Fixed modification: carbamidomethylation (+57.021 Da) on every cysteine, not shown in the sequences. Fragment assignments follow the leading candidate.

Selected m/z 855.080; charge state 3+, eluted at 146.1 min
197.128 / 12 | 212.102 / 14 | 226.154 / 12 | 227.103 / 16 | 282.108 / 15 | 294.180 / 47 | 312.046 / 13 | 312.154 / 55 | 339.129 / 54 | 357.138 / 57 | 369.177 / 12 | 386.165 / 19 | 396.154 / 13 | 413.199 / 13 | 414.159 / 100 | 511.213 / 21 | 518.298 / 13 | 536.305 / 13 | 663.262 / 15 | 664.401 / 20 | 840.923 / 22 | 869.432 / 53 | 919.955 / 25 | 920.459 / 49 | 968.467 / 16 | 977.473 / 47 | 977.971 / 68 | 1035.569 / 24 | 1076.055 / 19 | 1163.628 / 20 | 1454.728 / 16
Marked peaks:
197.128  internal PV
212.102  internal GGP
227.103  internal PE
282.108  b3-H2O
294.180  y2
312.154  internal PVD
339.129  b4-H2O
357.138  b4
369.177  internal GPVD
386.165  a5
396.154  b5-H2O
413.199  internal PVDT
414.159  b5
511.213  b6
518.298  y4-H2O
536.305  y4
664.401  y5
840.923  y13++
869.432  y14++
919.955  y15++
920.459  y15++ iso1
968.467  y16-H2O++
977.473  y16++
977.971  y16++ iso1
1035.569  y8
1163.628  y9
1454.728  y11
Matches:
1. [Gln->pyro-Glu]-QTSGGPVDTGPEYQQELEKELFK [very high, 99%]
Molecular formula: C113H171N27O41
Calculated mass: 2562.2126 Da
Share of listed intensity explained: 93%
Backbone bonds with an ion: 13 of 22
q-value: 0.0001
Order taken from the database: Q1-G4, P11-E12, Y13-Q14, E16-E18, E20-L21, F22-K23

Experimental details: Species listed for the study: Macaca mulatta and Rattus norvegicus. Experimental condition: material: dorsolateral prefrontal cortex; time: 7 years of age; age group: young; extract: heat-stable fraction, total lysate (unenriched). Proteins were subjected to digestion with trypsin. Acquisition was done on Q Exactive.